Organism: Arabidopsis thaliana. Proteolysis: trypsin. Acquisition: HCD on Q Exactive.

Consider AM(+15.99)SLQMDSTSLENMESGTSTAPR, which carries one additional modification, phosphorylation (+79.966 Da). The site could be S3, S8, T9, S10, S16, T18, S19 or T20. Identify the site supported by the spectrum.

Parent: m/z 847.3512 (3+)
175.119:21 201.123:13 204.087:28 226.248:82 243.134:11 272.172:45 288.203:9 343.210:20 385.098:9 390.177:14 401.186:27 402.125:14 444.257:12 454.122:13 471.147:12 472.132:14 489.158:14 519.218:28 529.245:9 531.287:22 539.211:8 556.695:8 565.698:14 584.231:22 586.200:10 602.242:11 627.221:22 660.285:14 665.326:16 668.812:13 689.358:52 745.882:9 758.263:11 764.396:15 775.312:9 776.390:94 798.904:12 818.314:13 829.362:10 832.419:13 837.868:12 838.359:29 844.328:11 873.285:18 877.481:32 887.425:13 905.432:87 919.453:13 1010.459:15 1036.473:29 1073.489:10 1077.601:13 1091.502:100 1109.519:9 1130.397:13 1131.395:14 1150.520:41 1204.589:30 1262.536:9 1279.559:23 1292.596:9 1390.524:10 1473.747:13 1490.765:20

The modification is placed on S3, which gives AM(+15.99)S(+79.97)LQMDSTSLENMESGTSTAPR. Evidence: b5 at 627.221, b6 at 758.263 and b7 at 873.285. Fits S3. Does not fit S8. Looking at b5 at 627.221, b6 at 758.263 and b7 at 873.285, the match is with S3, not with T9. Placement on S3 fits b5 at 627.221, b6 at 758.263 and b7 at 873.285; placement on S10 does not.

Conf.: 99%
Explained peaks: 175.12 (y1) | 201.12 (internal SL) | 243.13 (internal LE) | 272.17 (y2) | 343.21 (y3) | 401.19 (b4-H3PO4) | 444.26 (y4) | 529.25 (b5-H3PO4) | 531.29 (y5) | 627.22 (b5) | 660.29 (b6-H3PO4) | 689.36 (y7) | 758.26 (b6) | 775.31 (b7-H3PO4) | 776.39 (y8) | 873.29 (b7) | 887.43 (y9-H2O) | 905.43 (y9) | 1036.47 (y10) | 1130.40 (b10-H2O) | 1131.40 (b10-H2O 13C) | 1150.52 (y11) | 1262.54 (y12-NH3) | 1279.56 (y12) | 1390.52 (b12)